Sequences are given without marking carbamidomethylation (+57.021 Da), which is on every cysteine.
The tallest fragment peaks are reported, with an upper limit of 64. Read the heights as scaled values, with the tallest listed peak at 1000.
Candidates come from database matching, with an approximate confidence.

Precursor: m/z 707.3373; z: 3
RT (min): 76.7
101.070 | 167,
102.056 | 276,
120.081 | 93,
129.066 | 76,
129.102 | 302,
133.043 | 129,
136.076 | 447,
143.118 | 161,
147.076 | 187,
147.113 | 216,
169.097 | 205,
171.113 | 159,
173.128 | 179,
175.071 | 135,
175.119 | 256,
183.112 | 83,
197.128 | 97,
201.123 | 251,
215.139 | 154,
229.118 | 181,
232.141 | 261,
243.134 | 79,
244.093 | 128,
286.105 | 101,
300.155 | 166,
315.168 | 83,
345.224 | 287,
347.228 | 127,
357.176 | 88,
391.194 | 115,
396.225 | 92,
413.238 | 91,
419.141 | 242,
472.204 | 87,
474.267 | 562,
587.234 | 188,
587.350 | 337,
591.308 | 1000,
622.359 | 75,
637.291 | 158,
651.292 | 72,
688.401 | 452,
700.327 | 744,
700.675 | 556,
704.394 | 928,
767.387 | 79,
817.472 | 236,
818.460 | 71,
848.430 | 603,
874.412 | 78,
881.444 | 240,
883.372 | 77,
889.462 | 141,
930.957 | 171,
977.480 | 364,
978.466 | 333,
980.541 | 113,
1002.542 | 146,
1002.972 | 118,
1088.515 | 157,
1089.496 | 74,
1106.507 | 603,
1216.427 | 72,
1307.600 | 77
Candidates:
  SSEDPAINSLEECTLELGR - probable
Chemical formula: C86H142N24O36S
Backbone bonds with an ion: 13 of 18
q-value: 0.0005
Neutral mass: 2118.990 Da
Stretches of unproven order: E3-D4, P5-A6, N8-L10
Assigned peaks: 700.33 = b7 | 1106.51 = y9 | 848.43 = y7 | 474.27 = y4 | 688.40 = y6 | 977.48 = y8 | 587.35 = y5 | 345.22 = y3 | 102.06 = E immonium | 232.14 = y2 | 175.12 = y1 | 419.14 = b4 | 587.23 = b6 | 147.08 = a2 | 300.16 = int(ELG) | 1088.52 = y9-H2O | 175.07 = b2 | 133.04 = C(cam) immonium | 286.11 = b3-H2O | 396.23 = int(PAIN) | 413.24 = int(LELG) | 315.17 = int(INS) | 767.39 = y13²⁺ | 883.37 = b9-H2O | 1089.50 = y9-NH3

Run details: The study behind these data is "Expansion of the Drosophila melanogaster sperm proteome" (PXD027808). The sample derives from Drosophila melanogaster. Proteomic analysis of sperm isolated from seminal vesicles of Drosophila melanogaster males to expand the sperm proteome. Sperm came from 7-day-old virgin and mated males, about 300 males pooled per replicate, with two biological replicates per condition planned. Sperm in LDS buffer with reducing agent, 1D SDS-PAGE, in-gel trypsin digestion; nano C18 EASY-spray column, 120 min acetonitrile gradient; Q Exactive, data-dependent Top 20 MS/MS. Experimental condition: strain: w1118; material: sperm from seminal vesicles; time: 7 days old; medium: cornmeal medium. Proteins were digested with trypsin. Data acquired on Q Exactive.